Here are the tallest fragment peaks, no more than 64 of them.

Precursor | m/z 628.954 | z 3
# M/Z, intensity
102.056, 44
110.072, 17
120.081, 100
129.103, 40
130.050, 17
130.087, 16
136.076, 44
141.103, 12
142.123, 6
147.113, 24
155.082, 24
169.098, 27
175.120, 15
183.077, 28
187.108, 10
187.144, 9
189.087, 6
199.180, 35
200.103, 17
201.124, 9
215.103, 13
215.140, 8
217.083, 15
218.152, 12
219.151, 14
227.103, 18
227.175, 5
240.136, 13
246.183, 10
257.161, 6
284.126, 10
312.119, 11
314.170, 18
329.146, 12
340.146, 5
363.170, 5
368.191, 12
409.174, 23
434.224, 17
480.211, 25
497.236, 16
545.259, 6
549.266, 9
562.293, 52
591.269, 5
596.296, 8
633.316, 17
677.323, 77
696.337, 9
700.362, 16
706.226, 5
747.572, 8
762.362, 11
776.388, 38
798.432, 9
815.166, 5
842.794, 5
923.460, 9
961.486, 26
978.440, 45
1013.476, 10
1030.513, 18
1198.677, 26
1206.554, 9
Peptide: [Gln->pyro-Glu]-QAEPAAQEVSEEAQSEAK
P(correct): 0.99
Modified residues: cyclisation to pyroglutamate on the N-terminus
Explained intensity: 40%
Protein match: Dihydrolipoyllysine-residue succinyltransferase component of 2-oxoglutarate dehydrogenase complex (odhB, P16263)
Organism: Bacillus subtilis
Neutral mass: 1883.840 Da
Order taken from the database: Q1-A2, A6-Q7, E8-V9, S10-E11, S15-E16
Interpreted peaks:
102.056 → immonium E
129.103 → y1-H2O
130.087 → y1-NH3
147.113 → y1
155.082 → a2
183.077 → b2
201.124 → y2-NH3
218.152 → y2
240.136 → PAA internal
284.126 → a3
312.119 → b3
329.146 → AQE internal
368.191 → PAAQ internal
409.174 → b4
434.224 → y4
480.211 → b5
497.236 → PAAQE internal
545.259 → y5-NH3
562.293 → y5
633.316 → y6
762.362 → y7
978.440 → y9
1206.554 → y11

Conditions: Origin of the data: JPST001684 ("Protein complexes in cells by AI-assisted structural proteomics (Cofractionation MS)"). The sample was prepared from Bacillus subtilis subsp. subtilis str. 168. Experimental condition: strain: 168. The proteins were cleaved with trypsin. Measurements were performed with Q Exactive as the instrument.